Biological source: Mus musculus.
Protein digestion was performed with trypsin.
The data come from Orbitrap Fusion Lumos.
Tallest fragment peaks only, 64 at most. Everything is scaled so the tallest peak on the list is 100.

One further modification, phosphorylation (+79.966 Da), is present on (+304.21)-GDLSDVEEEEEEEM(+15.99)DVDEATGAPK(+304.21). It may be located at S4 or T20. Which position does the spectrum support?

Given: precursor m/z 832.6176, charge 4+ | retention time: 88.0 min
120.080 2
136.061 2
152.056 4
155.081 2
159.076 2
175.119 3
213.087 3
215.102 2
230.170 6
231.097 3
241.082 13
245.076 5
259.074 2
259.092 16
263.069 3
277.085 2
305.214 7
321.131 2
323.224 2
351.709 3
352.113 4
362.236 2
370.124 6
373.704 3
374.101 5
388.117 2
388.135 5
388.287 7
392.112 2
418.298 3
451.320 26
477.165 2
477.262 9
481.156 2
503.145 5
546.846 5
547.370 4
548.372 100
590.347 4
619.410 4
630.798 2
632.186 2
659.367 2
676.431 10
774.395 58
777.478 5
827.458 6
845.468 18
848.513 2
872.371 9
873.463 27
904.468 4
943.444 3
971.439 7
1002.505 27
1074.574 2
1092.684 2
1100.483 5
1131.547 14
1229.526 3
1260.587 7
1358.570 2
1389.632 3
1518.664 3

What is seen for y5 at 777.478, b5 at 872.371 and b6 at 971.439 fits S4 and does not fit T20. Modification site S4, peptide (+304.21)-GDLS(+79.97)DVEEEEEEEM(+15.99)DVDEATGAPK(+304.21).

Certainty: 99%
Peak identities: 451.320: y1 +K(+304.21), 548.372: y2 +P, 619.410: y3 +A, 676.431: y4 +G, 777.478: y5 +T, 848.513: y6 +A, 362.236: b1 +(+304.21)-G, 477.262: b2 +D, 590.347: b3 +L, 872.371: b5 +S(+79.97)D, 971.439: b6 +V, 1100.483: b7 +E, 1229.526: b8 +E, 1358.570: b9 +E, 1074.574: y8-H2O, 659.367: b4-H3PO4, 774.395: b5-H3PO4, 873.463: b6-H3PO4, 1002.505: b7-H3PO4, 1131.547: b8-H3PO4, 1260.587: b9-H3PO4, 1389.632: b10-H3PO4, 1518.664: b11-H3PO4, 943.444: a6, 159.076: int TG, 215.102: int DV, 231.097: int EE-CO, 241.082: int EE-H2O, 245.076: int DE, 259.074: int EM(+15.99)-H2O, 259.092: int EE, 263.069: int M(+15.99)D, 277.085: int EM(+15.99), 370.124: int EEE-H2O, 374.101: int EM(+15.99)D-H2O, 388.135: int EEE, 392.112: int EM(+15.99)D, 477.165: int M(+15.99)DVD, 305.214: intact tag